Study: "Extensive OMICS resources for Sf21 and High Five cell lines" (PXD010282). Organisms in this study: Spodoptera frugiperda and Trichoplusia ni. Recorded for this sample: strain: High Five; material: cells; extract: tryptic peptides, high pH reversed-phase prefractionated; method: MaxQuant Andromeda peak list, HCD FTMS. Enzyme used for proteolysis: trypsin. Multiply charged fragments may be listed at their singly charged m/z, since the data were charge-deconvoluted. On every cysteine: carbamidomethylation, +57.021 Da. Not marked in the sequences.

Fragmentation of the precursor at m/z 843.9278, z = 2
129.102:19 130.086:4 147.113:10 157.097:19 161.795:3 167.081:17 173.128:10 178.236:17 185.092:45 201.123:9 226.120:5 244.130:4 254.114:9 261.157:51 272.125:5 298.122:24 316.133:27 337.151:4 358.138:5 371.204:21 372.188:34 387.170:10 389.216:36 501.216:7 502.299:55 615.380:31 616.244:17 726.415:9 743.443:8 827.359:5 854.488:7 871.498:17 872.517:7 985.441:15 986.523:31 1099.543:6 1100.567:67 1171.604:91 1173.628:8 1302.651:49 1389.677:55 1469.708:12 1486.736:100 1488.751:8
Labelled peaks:
147.11	y1
261.16	y2
389.22	y3
502.30	y4
615.38	y5
743.44	y6
871.50	y7
986.52	y8
1100.57	y9
1171.60	y10
1302.65	y11
1389.68	y12
1486.74	y13
201.12	b2
129.10	y1-18
130.09	y1-17
244.13	y2-17
371.20	y3-18
372.19	y3-17
726.42	y6-17
1469.71	y13-17
173.13	a2
157.10	int SP-28
167.08	int SP-18
185.09	int SP
254.11	int SPS-18
272.13	int SPS
298.12	int PSM-18
316.13	int PSM
358.14	int NDQ
387.17	int PSMA
501.22	int PSMAN
What it could be:
  ISPSMANDQQLLQNK (prob. 99%)
Mods: none
Formula: C70H119N21O25S
Explained intensity: 90%
Bonds covered: 13 of 14
Organism: Trichoplusia ni